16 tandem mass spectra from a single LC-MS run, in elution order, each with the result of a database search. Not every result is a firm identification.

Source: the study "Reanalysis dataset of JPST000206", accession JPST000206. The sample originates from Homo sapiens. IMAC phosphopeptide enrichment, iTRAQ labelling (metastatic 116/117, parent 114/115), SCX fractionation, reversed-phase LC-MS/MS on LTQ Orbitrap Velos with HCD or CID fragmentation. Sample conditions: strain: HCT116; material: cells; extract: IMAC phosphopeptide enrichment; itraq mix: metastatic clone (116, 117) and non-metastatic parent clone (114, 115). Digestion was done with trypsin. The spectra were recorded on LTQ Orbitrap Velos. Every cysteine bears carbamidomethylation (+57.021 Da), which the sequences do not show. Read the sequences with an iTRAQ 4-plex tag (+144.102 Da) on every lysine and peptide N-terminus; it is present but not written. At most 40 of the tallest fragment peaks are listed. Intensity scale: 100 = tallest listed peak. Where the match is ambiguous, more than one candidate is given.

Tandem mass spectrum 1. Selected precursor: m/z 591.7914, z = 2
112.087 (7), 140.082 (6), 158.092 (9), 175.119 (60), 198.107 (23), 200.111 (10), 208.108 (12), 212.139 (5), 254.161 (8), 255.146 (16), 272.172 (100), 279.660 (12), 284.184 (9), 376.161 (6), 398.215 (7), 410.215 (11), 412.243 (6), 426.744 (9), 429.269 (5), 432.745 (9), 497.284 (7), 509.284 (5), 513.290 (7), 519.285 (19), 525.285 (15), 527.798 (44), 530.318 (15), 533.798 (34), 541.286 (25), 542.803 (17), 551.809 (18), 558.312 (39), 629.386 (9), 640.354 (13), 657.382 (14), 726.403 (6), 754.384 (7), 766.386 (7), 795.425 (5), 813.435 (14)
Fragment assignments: 175.119 -> y(1)+ | 272.172 -> y(2)+ | 429.269 -> b(2)+ | 558.312 -> b(3)+ | 657.382 -> b(4)+ | 158.092 -> y(1)-NH3+ | 254.161 -> y(2)-H2O+ | 255.146 -> y(2)-NH3+ | 412.243 -> b(2)-NH3+ | 541.286 -> b(3)-NH3+ | 640.354 -> b(4)-NH3+ | 726.403 -> b(5)-H2O+ | 813.435 -> b(6)-H3PO4+ | 530.318 -> a(3)+ | 629.386 -> a(4)+ | 542.803 -> p-H3PO4++ | 112.087 -> imm(R-NH3)
Interpretation: RQEVSS[Phospho]PR
P(correct): 0.95
Calculated mass: 1181.5676 Da
Matched intensity: 56%

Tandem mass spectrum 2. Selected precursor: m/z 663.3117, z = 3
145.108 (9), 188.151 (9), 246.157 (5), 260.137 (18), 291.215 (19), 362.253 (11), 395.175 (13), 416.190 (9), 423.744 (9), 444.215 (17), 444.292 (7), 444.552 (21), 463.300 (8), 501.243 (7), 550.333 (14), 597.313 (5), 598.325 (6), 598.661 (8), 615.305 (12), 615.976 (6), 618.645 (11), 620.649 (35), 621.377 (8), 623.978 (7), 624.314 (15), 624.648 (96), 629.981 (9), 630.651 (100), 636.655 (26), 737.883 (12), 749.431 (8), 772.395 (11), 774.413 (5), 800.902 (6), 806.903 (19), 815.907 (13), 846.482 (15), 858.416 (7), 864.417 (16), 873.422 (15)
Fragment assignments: 291.215 -> y(1)+ | 362.253 -> y(2)+ | 463.300 -> y(3)+ | 550.333 -> y(4)+ | 749.431 -> y(7)+ | 846.482 -> y(8)+ | 423.744 -> y(8)++ | 737.883 -> y(14)++ | 260.137 -> b(1)+ | 772.395 -> y(15)-H3PO4++ | 815.907 -> y(16)-H3PO4++ | 416.190 -> b(3)-H3PO4+ | 395.175 -> b(6)-H3PO4++ | 630.651 -> p-H3PO4+++ | 145.108 -> intact tag
Interpretation: DSS[Phospho]CGRPGTPGAASTAK
P(correct): 0.75
Lower-ranked matches: DS[Phospho]SCGRPGTPGAASTAK [0.20]

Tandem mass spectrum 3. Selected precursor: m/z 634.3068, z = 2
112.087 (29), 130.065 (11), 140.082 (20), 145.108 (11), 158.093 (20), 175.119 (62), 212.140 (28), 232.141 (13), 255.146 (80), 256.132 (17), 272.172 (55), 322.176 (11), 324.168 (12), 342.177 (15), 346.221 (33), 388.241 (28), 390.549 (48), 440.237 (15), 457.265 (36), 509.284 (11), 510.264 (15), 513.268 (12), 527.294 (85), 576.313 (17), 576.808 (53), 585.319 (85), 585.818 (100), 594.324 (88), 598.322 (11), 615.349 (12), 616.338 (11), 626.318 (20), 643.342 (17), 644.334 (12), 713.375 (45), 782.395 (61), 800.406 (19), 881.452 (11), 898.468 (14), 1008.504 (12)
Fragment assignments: 175.119 -> y(1)+ | 272.172 -> y(2)+ | 527.294 -> y(5)+ | 713.375 -> y(6)+ | 232.141 -> b(1)+ | 388.241 -> b(2)+ | 158.093 -> y(1)-NH3+ | 255.146 -> y(2)-NH3+ | 342.177 -> y(3)-NH3+ | 509.284 -> y(5)-H2O+ | 510.264 -> y(5)-NH3+ | 782.395 -> y(7)-H3PO4+ | 457.265 -> b(3)-H3PO4+ | 643.342 -> b(4)-H3PO4+ | 322.176 -> b(4)-H3PO4++ | 898.468 -> b(7)-H3PO4+ | 585.319 -> p-H3PO4++ | 256.132 -> int PAS | 112.087 -> imm(R-NH3) | 145.108 -> intact tag | 585.818 -> p-H3PO4++ isotope | 644.334 -> b(4)-H3PO4+ isotope
Interpretation: SRS[Phospho]WPASPR
P(correct): 0.99
Calculated mass: 1266.5992 Da
Matched intensity: 65%

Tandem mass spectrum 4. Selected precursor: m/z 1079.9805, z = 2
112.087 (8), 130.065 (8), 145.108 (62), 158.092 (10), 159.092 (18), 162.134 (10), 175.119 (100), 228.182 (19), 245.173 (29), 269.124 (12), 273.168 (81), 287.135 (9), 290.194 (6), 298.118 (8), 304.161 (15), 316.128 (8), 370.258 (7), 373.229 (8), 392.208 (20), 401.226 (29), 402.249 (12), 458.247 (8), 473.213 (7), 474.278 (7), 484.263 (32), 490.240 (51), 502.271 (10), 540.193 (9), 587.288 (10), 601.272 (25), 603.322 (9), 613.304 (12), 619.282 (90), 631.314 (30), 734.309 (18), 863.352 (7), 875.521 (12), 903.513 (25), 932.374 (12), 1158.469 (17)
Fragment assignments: 175.119 -> y(1)+ | 304.161 -> y(2)+ | 490.240 -> y(3)+ | 619.282 -> y(4)+ | 734.309 -> y(5)+ | 863.352 -> y(6)+ | 273.168 -> b(1)+ | 401.226 -> b(2)+ | 502.271 -> b(3)+ | 631.314 -> b(4)+ | 903.513 -> b(5)+ | 158.092 -> y(1)-NH3+ | 287.135 -> y(2)-NH3+ | 473.213 -> y(3)-NH3+ | 601.272 -> y(4)-H2O+ | 932.374 -> y(7)-H3PO4+ | 1158.469 -> y(9)-H3PO4+ | 484.263 -> b(3)-H2O+ | 613.304 -> b(4)-H2O+ | 245.173 -> a(1)+ | 373.229 -> a(2)+ | 474.278 -> a(3)+ | 603.322 -> a(4)+ | 875.521 -> a(5)+ | 298.118 -> int EW-H2O | 316.128 -> int EW | 370.258 -> int KP | 402.249 -> int EK | 112.087 -> imm(R-NH3) | 159.092 -> imm(W) | 145.108 -> intact tag
Interpretation: QQTEKPES[Phospho]EDEWER
P(correct): 0.99
Calculated mass: 2157.9459 Da
Matched intensity: 88%

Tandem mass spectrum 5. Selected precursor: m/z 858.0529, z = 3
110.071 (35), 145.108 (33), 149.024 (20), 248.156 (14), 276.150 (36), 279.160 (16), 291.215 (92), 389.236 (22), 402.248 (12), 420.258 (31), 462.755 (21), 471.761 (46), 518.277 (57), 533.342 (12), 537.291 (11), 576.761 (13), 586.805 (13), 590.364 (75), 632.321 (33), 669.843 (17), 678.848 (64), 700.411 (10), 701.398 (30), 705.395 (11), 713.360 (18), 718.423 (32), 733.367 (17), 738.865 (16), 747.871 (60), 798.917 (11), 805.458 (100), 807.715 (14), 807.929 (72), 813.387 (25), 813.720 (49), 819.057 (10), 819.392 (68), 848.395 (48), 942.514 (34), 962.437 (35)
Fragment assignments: 291.215 -> y(1)+ | 420.258 -> y(2)+ | 533.342 -> y(3)+ | 590.364 -> y(4)+ | 718.423 -> y(5)+ | 805.458 -> y(6)+ | 942.514 -> y(7)+ | 471.761 -> y(7)++ | 586.805 -> y(9)++ | 678.848 -> y(11)++ | 276.150 -> b(1)+ | 389.236 -> b(2)+ | 518.277 -> b(3)+ | 632.321 -> b(4)+ | 733.367 -> b(5)+ | 848.395 -> b(6)+ | 962.437 -> b(7)+ | 402.248 -> y(2)-H2O+ | 700.411 -> y(5)-H2O+ | 701.398 -> y(5)-NH3+ | 462.755 -> y(7)-H2O++ | 669.843 -> y(11)-H2O++ | 713.360 -> y(12)-H3PO4++ | 248.156 -> a(1)+ | 110.071 -> imm(H) | 145.108 -> intact tag
Interpretation: MLENTDNSS[Phospho]PSTEHSQGLEK
P(correct): 0.85
Lower-ranked matches: MLENTDNSSPS[Phospho]TEHSQGLEK [0.05]
Calculated mass: 2571.1404 Da
Matched intensity: 70%

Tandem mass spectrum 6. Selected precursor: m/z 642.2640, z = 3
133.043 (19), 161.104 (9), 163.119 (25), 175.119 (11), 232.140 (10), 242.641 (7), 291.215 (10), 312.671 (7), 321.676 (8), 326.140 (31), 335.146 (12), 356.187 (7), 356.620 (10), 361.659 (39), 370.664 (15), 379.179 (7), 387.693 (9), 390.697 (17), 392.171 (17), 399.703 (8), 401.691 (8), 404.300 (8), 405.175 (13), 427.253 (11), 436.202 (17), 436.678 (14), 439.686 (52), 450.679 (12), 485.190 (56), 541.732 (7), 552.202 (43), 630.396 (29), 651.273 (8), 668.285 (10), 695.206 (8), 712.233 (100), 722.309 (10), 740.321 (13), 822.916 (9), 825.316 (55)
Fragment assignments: 175.119 -> y(1)+ | 232.140 -> y(2)+ | 392.171 -> y(3)+ | 552.202 -> y(4)+ | 712.233 -> y(5)+ | 356.620 -> y(5)++ | 825.316 -> y(6)+ | 335.146 -> b(5)++ | 740.321 -> b(6)+ | 370.664 -> b(6)++ | 450.679 -> b(7)++ | 695.206 -> y(5)-NH3+ | 427.253 -> b(3)-H3PO4+ | 242.641 -> b(4)-H3PO4++ | 651.273 -> b(5)-H2O+ | 326.140 -> b(5)-H2O++ | 722.309 -> b(6)-H2O+ | 321.676 -> b(6)-H3PO4++ | 361.659 -> b(6)-H2O++ | 401.691 -> b(7)-H3PO4++ | 485.190 -> b(8)-H2O++ | 541.732 -> b(9)-H2O++ | 133.043 -> imm(C(cam))
Interpretation: RGS[Phospho]GSACSLLCCCGR
P(correct): 0.98
Calculated mass: 1923.7695 Da
Matched intensity: 67%

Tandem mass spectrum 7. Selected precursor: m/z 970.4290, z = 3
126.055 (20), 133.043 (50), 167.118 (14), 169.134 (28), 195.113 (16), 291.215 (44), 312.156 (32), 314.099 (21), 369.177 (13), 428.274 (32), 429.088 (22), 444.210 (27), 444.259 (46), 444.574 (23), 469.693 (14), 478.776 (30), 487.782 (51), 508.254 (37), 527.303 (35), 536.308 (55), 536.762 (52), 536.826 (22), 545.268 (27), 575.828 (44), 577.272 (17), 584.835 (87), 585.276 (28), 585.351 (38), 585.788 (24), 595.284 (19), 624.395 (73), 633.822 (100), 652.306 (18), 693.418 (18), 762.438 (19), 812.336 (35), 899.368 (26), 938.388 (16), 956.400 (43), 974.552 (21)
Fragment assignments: 291.215 -> y(1)+ | 428.274 -> y(2)+ | 624.395 -> y(4)+ | 633.822 -> y(10)++ | 508.254 -> b(3)+ | 595.284 -> b(4)+ | 652.306 -> b(5)+ | 812.336 -> b(6)+ | 899.368 -> b(7)+ | 693.418 -> y(5)-H3PO4+ | 974.552 -> y(8)-H3PO4+ | 487.782 -> y(8)-H3PO4++ | 536.308 -> y(9)-H3PO4++ | 584.835 -> y(10)-H3PO4++ | 577.272 -> b(4)-H2O+ | 938.388 -> b(8)-H2O+ | 167.118 -> int PP-CO | 195.113 -> int PP | 312.156 -> int PVD | 369.177 -> int GPVD | 133.043 -> imm(C(cam))
Interpretation: EAYSGCSGPVDSECPPPPSS[Phospho]PVHK
P(correct): 0.95
Calculated mass: 2908.2652 Da
Matched intensity: 58%

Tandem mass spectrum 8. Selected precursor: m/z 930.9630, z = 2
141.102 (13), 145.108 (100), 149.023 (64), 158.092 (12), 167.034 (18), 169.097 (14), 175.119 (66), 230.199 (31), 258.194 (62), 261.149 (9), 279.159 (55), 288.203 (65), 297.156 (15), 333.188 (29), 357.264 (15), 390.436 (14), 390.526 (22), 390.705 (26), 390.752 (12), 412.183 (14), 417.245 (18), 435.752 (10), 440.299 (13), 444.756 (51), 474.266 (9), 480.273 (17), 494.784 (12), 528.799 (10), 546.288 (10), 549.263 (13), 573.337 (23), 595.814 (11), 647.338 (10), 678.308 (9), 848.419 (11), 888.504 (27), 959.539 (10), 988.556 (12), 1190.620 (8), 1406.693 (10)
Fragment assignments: 175.119 -> y(1)+ | 288.203 -> y(2)+ | 417.245 -> y(3)+ | 546.288 -> y(4)+ | 647.338 -> y(5)+ | 258.194 -> b(1)+ | 357.264 -> b(2)+ | 573.337 -> b(4)+ | 158.092 -> y(1)-NH3+ | 988.556 -> y(7)-H3PO4+ | 494.784 -> y(7)-H3PO4++ | 1190.620 -> y(9)-H3PO4+ | 595.814 -> y(9)-H3PO4++ | 1406.693 -> y(11)-H3PO4+ | 440.299 -> b(3)-H2O+ | 230.199 -> a(1)+ | 145.108 -> intact tag
Interpretation: IVTDSDS[Phospho]KTEELR
P(correct): 0.90
Calculated mass: 1859.9121 Da
Matched intensity: 50%

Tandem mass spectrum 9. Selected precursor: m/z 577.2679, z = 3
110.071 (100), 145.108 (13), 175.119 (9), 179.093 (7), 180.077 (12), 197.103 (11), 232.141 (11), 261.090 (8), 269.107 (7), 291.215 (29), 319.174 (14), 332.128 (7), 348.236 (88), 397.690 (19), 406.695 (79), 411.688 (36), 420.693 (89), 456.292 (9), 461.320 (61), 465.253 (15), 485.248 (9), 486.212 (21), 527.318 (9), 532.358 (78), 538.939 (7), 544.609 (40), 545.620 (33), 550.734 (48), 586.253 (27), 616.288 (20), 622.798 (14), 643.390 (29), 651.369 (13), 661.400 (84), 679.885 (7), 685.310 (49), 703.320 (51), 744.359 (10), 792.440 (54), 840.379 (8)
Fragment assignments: 291.215 -> y(1)+ | 348.236 -> y(2)+ | 461.320 -> y(3)+ | 532.358 -> y(4)+ | 661.400 -> y(5)+ | 792.440 -> y(6)+ | 465.253 -> y(7)++ | 232.141 -> b(1)+ | 319.174 -> b(2)+ | 643.390 -> y(5)-H2O+ | 485.248 -> b(4)-H3PO4+ | 616.288 -> b(5)-H3PO4+ | 703.320 -> b(6)-H3PO4+ | 840.379 -> b(7)-H3PO4+ | 420.693 -> b(7)-H3PO4++ | 486.212 -> b(8)-H3PO4++ | 550.734 -> b(9)-H3PO4++ | 586.253 -> b(10)-H3PO4++ | 544.609 -> p-H3PO4+++ | 261.090 -> int ME | 269.107 -> int HM | 332.128 -> int MEA | 110.071 -> imm(H) | 145.108 -> intact tag
Interpretation: SSPS[Phospho]MSHMEALGK
P(correct): 0.70
Lower-ranked matches: SS[Phospho]PSMSHMEALGK [0.15]; SSPSMS[Phospho]HMEALGK [0.10]

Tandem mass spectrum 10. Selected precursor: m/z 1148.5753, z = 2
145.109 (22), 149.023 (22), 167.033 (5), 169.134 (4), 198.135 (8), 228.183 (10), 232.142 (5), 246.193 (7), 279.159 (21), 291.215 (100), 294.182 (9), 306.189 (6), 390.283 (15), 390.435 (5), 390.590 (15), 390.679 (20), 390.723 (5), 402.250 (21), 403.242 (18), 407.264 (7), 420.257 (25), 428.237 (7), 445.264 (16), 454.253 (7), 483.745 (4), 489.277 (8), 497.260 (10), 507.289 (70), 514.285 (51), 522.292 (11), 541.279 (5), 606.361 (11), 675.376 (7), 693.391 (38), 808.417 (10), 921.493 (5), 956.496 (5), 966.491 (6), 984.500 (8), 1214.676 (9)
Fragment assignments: 291.215 -> y(1)+ | 420.257 -> y(2)+ | 507.289 -> y(3)+ | 606.361 -> y(4)+ | 693.391 -> y(5)+ | 808.417 -> y(6)+ | 921.493 -> y(7)+ | 1214.676 -> y(10)+ | 232.142 -> b(1)+ | 445.264 -> b(3)+ | 402.250 -> y(2)-H2O+ | 489.277 -> y(3)-H2O+ | 675.376 -> y(5)-H2O+ | 428.237 -> b(3)-NH3+ | 514.285 -> b(4)-H3PO4+ | 984.500 -> b(9)-H3PO4+ | 541.279 -> b(10)-H3PO4++ | 294.182 -> int PPV | 407.264 -> int PPVI | 522.292 -> int PPVID | 145.109 -> intact tag
Interpretation: SGRS[Phospho]PTGNTPPVIDSVSEK
P(correct): 0.65
Lower-ranked matches: SGRSPTGNT[Phospho]PPVIDSVSEK [0.25]; SGRSPT[Phospho]GNTPPVIDSVSEK [0.05]

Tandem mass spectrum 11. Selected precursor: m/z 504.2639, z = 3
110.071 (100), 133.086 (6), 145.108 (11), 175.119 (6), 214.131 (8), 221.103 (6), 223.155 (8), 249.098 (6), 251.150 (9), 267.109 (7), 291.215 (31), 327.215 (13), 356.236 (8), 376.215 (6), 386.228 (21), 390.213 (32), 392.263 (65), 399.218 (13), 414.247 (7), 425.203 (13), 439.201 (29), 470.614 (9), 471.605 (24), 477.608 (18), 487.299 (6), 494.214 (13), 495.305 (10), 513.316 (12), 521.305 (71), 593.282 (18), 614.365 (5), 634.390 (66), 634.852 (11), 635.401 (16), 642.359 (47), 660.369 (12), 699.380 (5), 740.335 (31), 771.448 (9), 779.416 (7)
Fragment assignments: 291.215 -> y(1)+ | 392.263 -> y(2)+ | 521.305 -> y(3)+ | 634.390 -> y(4)+ | 771.448 -> y(5)+ | 386.228 -> y(5)++ | 740.335 -> b(5)+ | 439.201 -> b(6)++ | 327.215 -> b(2)-H3PO4+ | 414.247 -> b(3)-H3PO4+ | 494.214 -> b(3)-H2O+ | 513.316 -> b(4)-H3PO4+ | 593.282 -> b(4)-H2O+ | 642.359 -> b(5)-H3PO4+ | 779.416 -> b(6)-H3PO4+ | 390.213 -> b(6)-H3PO4++ | 471.605 -> p-H3PO4+++ | 223.155 -> int HL-CO | 249.098 -> int EH-H2O | 251.150 -> int HL | 267.109 -> int EH | 110.071 -> imm(H) | 145.108 -> intact tag | 635.401 -> y(4)+ isotope
Interpretation: S[Phospho]LSVEHLETK
P(correct): 0.99
Calculated mass: 1509.7684 Da
Matched intensity: 82%

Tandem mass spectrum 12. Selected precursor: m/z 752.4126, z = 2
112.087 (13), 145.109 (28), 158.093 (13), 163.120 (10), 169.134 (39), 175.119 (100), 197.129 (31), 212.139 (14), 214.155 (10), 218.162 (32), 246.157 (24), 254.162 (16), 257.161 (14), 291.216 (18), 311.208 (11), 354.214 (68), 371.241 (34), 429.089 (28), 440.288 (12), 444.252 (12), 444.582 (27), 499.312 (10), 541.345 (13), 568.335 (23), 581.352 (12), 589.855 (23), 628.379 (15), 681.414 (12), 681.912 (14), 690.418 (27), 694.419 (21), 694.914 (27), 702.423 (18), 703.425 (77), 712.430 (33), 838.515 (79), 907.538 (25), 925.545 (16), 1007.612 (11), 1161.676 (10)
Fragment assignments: 175.119 -> y(1)+ | 371.241 -> y(3)+ | 541.345 -> y(5)+ | 628.379 -> y(6)+ | 838.515 -> y(8)+ | 246.157 -> b(1)+ | 499.312 -> b(3)+ | 158.093 -> y(1)-NH3+ | 257.161 -> y(2)-NH3+ | 354.214 -> y(3)-NH3+ | 907.538 -> y(9)-H3PO4+ | 568.335 -> b(4)-H3PO4+ | 218.162 -> a(1)+ | 703.425 -> p-H3PO4++ | 169.134 -> int PV-CO | 197.129 -> int PV | 254.162 -> int PR | 112.087 -> imm(R-NH3) | 145.109 -> intact tag
Interpretation: TPRS[Phospho]PLSGIPVR
P(correct): 0.90
Lower-ranked matches: T[Phospho]PRSPLSGIPVR [0.05]
Calculated mass: 1502.8092 Da
Matched intensity: 64%

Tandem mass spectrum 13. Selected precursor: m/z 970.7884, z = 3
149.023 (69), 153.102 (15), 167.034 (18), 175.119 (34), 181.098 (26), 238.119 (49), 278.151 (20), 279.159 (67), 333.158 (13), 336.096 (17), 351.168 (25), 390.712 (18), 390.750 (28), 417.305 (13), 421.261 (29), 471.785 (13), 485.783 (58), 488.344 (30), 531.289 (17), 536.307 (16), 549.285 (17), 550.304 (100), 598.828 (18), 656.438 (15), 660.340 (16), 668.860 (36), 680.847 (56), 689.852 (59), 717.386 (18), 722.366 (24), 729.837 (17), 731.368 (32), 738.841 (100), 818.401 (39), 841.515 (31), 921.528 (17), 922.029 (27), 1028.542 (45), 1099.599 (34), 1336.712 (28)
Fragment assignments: 175.119 -> y(1)+ | 531.289 -> y(4)+ | 731.368 -> y(6)+ | 818.401 -> y(7)+ | 1028.542 -> y(9)+ | 738.841 -> y(13)++ | 417.305 -> b(1)+ | 488.344 -> b(2)+ | 656.438 -> b(4)+ | 841.515 -> b(6)+ | 421.261 -> b(6)++ | 485.783 -> b(7)++ | 1099.599 -> b(8)+ | 550.304 -> b(8)++ | 598.828 -> b(9)++ | 549.285 -> y(10)-H3PO4++ | 689.852 -> y(13)-H3PO4++ | 729.837 -> y(13)-H2O++ | 1336.712 -> b(11)-H3PO4+ | 668.860 -> b(11)-H3PO4++ | 717.386 -> b(12)-H3PO4++ | 336.096 -> int PGT[Phospho]
Interpretation: KAPAGQEEPGT[Phospho]PPSS[Phospho]PLSAEQLDR
P(correct): 0.90
Lower-ranked matches: KAPAGQEEPGT[Phospho]PPS[Phospho]SPLSAEQLDR [0.10]
Calculated mass: 2909.3453 Da
Matched intensity: 60%

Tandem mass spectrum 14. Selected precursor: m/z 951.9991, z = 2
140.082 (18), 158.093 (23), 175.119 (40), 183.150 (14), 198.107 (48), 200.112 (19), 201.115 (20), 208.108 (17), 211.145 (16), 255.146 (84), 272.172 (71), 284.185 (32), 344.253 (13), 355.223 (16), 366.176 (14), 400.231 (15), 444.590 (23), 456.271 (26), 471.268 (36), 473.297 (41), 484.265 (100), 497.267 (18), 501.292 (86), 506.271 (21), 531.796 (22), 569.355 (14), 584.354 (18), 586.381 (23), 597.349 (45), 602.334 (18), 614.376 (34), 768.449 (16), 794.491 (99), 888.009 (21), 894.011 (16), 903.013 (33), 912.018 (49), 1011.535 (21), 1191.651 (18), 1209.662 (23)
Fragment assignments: 175.119 -> y(1)+ | 272.172 -> y(2)+ | 400.231 -> y(3)+ | 471.268 -> y(4)+ | 584.354 -> y(5)+ | 794.491 -> y(7)+ | 501.292 -> b(3)+ | 614.376 -> b(4)+ | 768.449 -> b(6)+ | 158.093 -> y(1)-NH3+ | 255.146 -> y(2)-NH3+ | 1191.651 -> y(12)-H3PO4+ | 355.223 -> b(2)-NH3+ | 484.265 -> b(3)-NH3+ | 597.349 -> b(4)-NH3+ | 1011.535 -> b(9)-H3PO4+ | 506.271 -> b(9)-H3PO4++ | 344.253 -> a(2)+ | 473.297 -> a(3)+ | 586.381 -> a(4)+ | 903.013 -> p-H3PO4++ | 183.150 -> int LP-CO | 211.145 -> int LP
Interpretation: RAELPGSSS[Phospho]PLLAQPR
P(correct): 0.95
Calculated mass: 1901.9846 Da
Matched intensity: 69%

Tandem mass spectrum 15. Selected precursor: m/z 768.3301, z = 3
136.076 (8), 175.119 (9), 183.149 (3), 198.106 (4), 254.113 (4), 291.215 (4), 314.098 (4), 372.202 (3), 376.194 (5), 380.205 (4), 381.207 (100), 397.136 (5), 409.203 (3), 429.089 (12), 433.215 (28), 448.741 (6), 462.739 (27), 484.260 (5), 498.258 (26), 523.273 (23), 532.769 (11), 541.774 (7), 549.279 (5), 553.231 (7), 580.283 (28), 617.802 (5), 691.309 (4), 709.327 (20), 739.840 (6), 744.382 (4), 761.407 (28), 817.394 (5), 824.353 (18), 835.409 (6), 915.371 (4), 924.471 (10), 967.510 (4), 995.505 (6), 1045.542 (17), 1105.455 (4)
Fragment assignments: 175.119 -> y(1)+ | 376.194 -> y(3)+ | 433.215 -> y(4)+ | 580.283 -> y(5)+ | 709.327 -> y(6)+ | 824.353 -> y(7)+ | 761.407 -> b(5)+ | 381.207 -> b(5)++ | 924.471 -> b(6)+ | 462.739 -> b(6)++ | 995.505 -> b(7)+ | 498.258 -> b(7)++ | 691.309 -> y(6)-H2O+ | 744.382 -> b(5)-NH3+ | 372.202 -> b(5)-H2O++ | 532.769 -> b(8)-H3PO4++ | 967.510 -> a(7)+ | 136.076 -> imm(Y)
Interpretation: RFPTDYAS[Phospho]TSEDEFGSNR
P(correct): 0.45
Lower-ranked matches: RFPTDYASTS[Phospho]EDEFGSNR [0.30]; RFPTDYAST[Phospho]SEDEFGSNR [0.25]

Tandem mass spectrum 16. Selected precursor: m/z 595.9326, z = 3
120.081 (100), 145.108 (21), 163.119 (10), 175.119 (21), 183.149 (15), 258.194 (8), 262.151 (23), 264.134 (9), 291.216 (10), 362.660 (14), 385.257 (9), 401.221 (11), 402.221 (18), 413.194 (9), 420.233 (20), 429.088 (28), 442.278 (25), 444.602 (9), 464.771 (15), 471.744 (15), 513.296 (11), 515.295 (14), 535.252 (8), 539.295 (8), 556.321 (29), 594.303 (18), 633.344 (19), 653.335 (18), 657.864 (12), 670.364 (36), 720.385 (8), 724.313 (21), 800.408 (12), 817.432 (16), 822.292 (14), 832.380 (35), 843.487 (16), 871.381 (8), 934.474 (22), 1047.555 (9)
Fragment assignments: 175.119 -> y(1)+ | 385.257 -> y(3)+ | 442.278 -> y(4)+ | 556.321 -> y(5)+ | 670.364 -> y(6)+ | 817.432 -> y(7)+ | 822.292 -> b(6)+ | 539.295 -> y(5)-NH3+ | 653.335 -> y(6)-NH3+ | 800.408 -> y(7)-NH3+ | 724.313 -> b(6)-H3PO4+ | 362.660 -> b(6)-H3PO4++ | 871.381 -> b(7)-H3PO4+ | 120.081 -> imm(F) | 145.108 -> intact tag
Interpretation: HNSS[Phospho]DGFFNNGPLR
P(correct): 0.60
Lower-ranked matches: HNS[Phospho]SDGFFNNGPLR [0.40]